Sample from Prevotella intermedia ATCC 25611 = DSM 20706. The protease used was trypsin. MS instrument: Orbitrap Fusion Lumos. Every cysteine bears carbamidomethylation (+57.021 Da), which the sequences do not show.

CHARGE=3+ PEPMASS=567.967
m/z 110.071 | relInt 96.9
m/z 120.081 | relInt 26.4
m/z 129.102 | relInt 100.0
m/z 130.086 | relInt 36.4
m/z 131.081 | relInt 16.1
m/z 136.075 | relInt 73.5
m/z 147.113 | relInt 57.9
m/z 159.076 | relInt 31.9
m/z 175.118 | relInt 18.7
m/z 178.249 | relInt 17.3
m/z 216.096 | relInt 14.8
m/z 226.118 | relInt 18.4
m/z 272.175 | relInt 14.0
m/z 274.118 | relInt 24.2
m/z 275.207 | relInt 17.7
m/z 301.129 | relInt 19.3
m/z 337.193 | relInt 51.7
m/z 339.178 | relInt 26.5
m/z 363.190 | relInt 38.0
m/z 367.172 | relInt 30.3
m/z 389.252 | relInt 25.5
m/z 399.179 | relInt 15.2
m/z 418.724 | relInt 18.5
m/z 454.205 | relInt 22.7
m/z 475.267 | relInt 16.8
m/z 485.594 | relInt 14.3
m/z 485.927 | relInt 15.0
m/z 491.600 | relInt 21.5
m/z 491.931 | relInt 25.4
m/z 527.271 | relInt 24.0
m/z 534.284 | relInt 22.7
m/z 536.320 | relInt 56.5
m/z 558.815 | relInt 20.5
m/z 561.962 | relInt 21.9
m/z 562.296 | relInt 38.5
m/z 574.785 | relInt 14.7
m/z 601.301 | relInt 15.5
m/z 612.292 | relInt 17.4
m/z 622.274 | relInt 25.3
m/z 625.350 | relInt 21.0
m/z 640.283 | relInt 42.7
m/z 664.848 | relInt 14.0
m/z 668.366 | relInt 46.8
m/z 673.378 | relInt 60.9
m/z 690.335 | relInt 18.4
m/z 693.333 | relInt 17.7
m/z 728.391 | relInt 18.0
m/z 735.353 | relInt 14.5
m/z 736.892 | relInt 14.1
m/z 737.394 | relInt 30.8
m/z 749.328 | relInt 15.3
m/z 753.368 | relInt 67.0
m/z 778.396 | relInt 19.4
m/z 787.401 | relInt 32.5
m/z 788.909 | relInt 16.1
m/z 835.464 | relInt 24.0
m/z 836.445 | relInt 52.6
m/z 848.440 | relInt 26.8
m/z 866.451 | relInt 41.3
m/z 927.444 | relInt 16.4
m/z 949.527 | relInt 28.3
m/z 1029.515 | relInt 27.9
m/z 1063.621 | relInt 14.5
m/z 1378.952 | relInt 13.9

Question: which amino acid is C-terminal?
Residue: lysine (K).

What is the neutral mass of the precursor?
1700.879 Da, found by subtracting 1.00728 from the m/z and multiplying the difference by 3.

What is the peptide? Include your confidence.
TGAHSWILYHFNKK
Estimated confidence: very strong

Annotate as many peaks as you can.
110.071 immonium H; 120.081 immonium F; 129.102 y1-H2O; 130.086 y1-NH3; 131.081 a2; 136.075 immonium Y; 147.113 y1; 159.076 b2; 274.118 int SW; 275.207 y2; 301.129 int YH; 337.193 y5²⁺; 339.178 a4; 367.172 b4; 389.252 y3; 399.179 int HFN; 418.724 y6²⁺; 454.205 b5; 475.267 y7²⁺; 491.600 y11³⁺; 491.931 y11³⁺ 13C; 527.271 int HFNK; 534.284 y13³⁺; 536.320 y4; 561.962 precursor-H2O³⁺; 562.296 precursor-NH3³⁺; 574.785 b10-H2O²⁺; 612.292 a6; 622.274 b6-H2O; 640.283 b6; 668.366 y10²⁺; 673.378 y5; 735.353 b7-H2O; 736.892 y11²⁺; 753.368 b7; 778.396 b13²⁺; 836.445 y6; 848.440 b8-H2O; 866.451 b8; 949.527 y7; 1029.515 b9